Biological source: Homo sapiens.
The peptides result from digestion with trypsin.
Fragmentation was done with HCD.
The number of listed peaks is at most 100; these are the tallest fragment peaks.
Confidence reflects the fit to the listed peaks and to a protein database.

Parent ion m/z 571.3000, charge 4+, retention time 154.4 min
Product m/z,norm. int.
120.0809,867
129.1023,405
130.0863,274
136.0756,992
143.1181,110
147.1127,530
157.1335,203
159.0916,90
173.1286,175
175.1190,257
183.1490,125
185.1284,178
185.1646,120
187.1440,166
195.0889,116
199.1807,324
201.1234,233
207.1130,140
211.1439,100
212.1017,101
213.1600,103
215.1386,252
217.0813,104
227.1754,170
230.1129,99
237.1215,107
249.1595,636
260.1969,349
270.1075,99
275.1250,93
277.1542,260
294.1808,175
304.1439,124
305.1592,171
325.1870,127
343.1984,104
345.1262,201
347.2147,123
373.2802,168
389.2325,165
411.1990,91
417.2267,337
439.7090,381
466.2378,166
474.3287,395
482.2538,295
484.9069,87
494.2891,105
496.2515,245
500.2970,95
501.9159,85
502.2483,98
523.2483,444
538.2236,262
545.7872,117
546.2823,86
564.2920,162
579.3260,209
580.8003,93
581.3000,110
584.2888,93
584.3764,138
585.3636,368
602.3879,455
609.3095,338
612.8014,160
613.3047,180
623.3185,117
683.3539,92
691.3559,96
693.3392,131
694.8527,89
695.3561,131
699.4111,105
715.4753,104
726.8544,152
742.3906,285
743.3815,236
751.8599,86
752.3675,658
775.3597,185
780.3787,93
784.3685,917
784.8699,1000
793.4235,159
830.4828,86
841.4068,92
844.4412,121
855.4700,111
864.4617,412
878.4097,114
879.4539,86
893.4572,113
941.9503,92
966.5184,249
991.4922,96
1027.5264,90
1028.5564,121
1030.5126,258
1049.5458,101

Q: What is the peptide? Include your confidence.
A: RM[Oxidation]LFESLHHGLDDIQTLIK
Probability: 0.99

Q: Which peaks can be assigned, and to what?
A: y1 147.11, y2 260.20, y3 373.28, y3(2+) 187.14, y4 474.33, y5 602.39, y6 715.48, b2 304.14, b3 417.23, b4 564.29, b5 693.34, b6 780.38, b7 893.46, b8 1030.51, b9(2+) 584.29, b10(2+) 612.80, b12(2+) 726.85, b12(3+) 484.91, b13(2+) 784.37, b13(3+) 523.25, y1-H2O 129.10, y1-NH3 130.09, y5-H2O 584.38, y5-NH3 585.36, b4-CH4SO 500.30, b4-H2O 546.28, b8-CH4SO 966.52, b13-H2O(2+) 775.36, a3 389.23, IQT-H2O internal 325.19, IQT internal 343.20, immonium F 120.08, b10(2+) isotope 613.30, b13(2+) isotope 784.87